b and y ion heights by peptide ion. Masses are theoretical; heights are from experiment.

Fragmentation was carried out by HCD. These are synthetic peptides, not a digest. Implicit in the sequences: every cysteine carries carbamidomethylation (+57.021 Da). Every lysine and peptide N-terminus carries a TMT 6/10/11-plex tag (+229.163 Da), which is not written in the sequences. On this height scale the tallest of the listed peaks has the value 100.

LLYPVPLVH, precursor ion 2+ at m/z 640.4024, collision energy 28
156.077:75.98 "y1"
255.145:24.00 "y2"
343.254:2.00 "b1"
368.229:2.00 "y3"
456.338:8.00 "b2"
465.282:29.00 "y4"
619.402:17.00 "b3"
661.403:4.00 "y6"
815.523:75.98 "b5"
824.466:5.00 "y7"
1025.660:50.00 "b7"
1124.728:100.00 "b8"

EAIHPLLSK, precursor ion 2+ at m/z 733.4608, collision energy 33
359.213:15.00 "b1"
376.276:14.00 "y1"
430.250:31.01 "b2"
462.297:5.00 "y6(2+)"
463.308:18.99 "y2"
543.334:56.01 "b3"
554.358:4.00 "y8(2+)"
576.392:11.00 "y3"
680.393:60.01 "b4"
689.476:8.00 "y4"
786.529:100.00 "y5"
890.530:6.00 "b6"
923.588:27.00 "y6"
1003.614:5.00 "b7"
1036.672:7.00 "y7"
1107.709:6.00 "y8"

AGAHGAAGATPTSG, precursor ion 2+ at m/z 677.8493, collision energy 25
163.071:2.00 "y2"
264.119:2.00 "y3"
361.172:100.00 "y4"
383.214:4.00 "b7(2+)"
411.725:5.00 "b8(2+)"
429.266:2.00 "b3"
447.243:26.00 "b9(2+)"
462.219:18.99 "y5"
497.767:68.02 "b10(2+)"
546.293:6.00 "b11(2+)"
566.325:8.00 "b4"
590.278:4.00 "y7"
596.817:30.00 "b12(2+)"
640.333:15.00 "b13(2+)"
661.315:4.00 "y8"
694.383:8.00 "b6"
765.421:11.00 "b7"
789.374:2.00 "y10"
822.442:4.00 "b8"
893.479:28.00 "b9"
994.527:75.98 "b10"

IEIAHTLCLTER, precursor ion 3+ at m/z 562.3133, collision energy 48
175.119:24.00 "y1"
304.162:3.00 "y2"
343.254:21.00 "b1"
397.242:5.00 "b5(2+)"
405.209:5.00 "y3"
447.766:4.00 "b6(2+)"
472.297:100.00 "b2"
518.293:6.00 "y4"
585.381:47.00 "b3"
656.418:40.99 "b4"
678.324:11.00 "y5"
791.408:8.00 "y6"
892.456:7.00 "y7"

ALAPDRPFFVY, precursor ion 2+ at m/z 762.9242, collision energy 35
182.081:9.00 "y1"
281.150:11.00 "y2"
301.207:100.00 "b1"
414.291:71.00 "b2"
427.258:40.99 "b6(2+)"
428.218:1.00 "y3"
475.785:2.00 "b7(2+)"
485.328:85.01 "b3"
549.319:8.00 "b8(2+)"
622.853:25.00 "b9(2+)"
672.387:18.99 "b10(2+)"
697.408:26.00 "b5"
828.440:27.00 "y6"
853.509:3.00 "b6"
943.467:1.00 "y7"
1040.520:17.00 "y8"
1111.557:12.00 "y9"
1224.641:8.00 "y10"

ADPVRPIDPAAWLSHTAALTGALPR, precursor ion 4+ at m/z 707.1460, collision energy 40
175.119:10.00 "y1"
272.172:14.00 "y2"
301.207:6.00 "b1"
384.732:8.00 "b5(2+)"
385.256:3.00 "y3"
416.234:79.98 "b2"
456.293:2.00 "y4"
489.800:2.00 "b7(2+)"
513.314:16.00 "y5"
547.314:100.00 "b8(2+)"
554.317:3.00 "y11(2+)"
595.840:4.00 "b9(2+)"
612.355:4.00 "b4"
614.362:27.00 "y6"
619.339:3.00 "b15(3+)"
631.359:25.00 "b10(2+)"
653.021:5.00 "b16(3+)"
666.877:66.99 "b11(2+)"
676.700:2.00 "b17(3+)"
700.379:4.00 "b18(3+)"
727.446:23.00 "y7"
747.415:2.00 "y14(2+)"
759.917:45.00 "b12(2+)"
768.457:2.00 "b5"
798.483:35.01 "y8"
816.459:20.00 "b13(2+)"
818.452:2.00 "y16(2+)"
859.975:22.00 "b14(2+)"
869.520:56.01 "y9"
970.568:52.00 "y10"
1093.620:12.00 "b8"
1107.627:11.00 "y11"
1194.659:15.00 "y12"
1261.710:2.00 "b10"
1307.743:4.00 "y13"
1332.747:12.00 "b11"
1493.822:1.00 "y14"
1518.827:2.00 "b12"

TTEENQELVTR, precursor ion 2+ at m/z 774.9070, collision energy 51
175.119:100.00 "y1"
276.167:21.00 "y2"
331.218:47.00 "b1"
375.235:11.00 "y3"
432.266:37.99 "b2"
488.319:21.00 "y4"
561.308:74.02 "b3"
617.362:4.00 "y5"
690.351:56.01 "b4"
745.420:2.00 "y6"
804.394:32.01 "b5"
859.463:4.00 "y7"
932.452:11.00 "b6"
988.506:2.00 "y8"
1061.495:4.00 "b7"

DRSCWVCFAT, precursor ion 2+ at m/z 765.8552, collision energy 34
120.066:6.00 "y1"
191.103:5.00 "y2"
345.197:7.00 "b1"
467.724:15.00 "b5(2+)"
498.202:2.00 "y4"
501.298:2.00 "b2"
517.258:26.00 "b6(2+)"
588.330:1.00 "b3"
597.270:100.00 "y5"
670.807:54.00 "b8(2+)"
706.326:41.99 "b9(2+)"
748.361:3.00 "b4"
934.440:7.00 "b5"
1033.509:11.00 "b6"
1186.513:2.00 "y9"
1193.539:6.00 "b7"
1340.608:2.00 "b8"

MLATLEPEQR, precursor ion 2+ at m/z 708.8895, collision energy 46
175.119:75.00 "y1"
303.178:79.00 "y2"
361.211:100.00 "b1"
432.220:3.00 "y3"
472.246:2.00 "y8(2+)"
474.295:64.99 "b2"
529.273:58.98 "y4"
545.332:68.99 "b3"
646.380:58.98 "b4"
658.315:3.00 "y5"
759.464:10.00 "b5"
771.400:3.00 "y6"
872.447:2.00 "y7"
888.506:8.00 "b6"
943.484:4.00 "y8"
1056.568:3.00 "y9"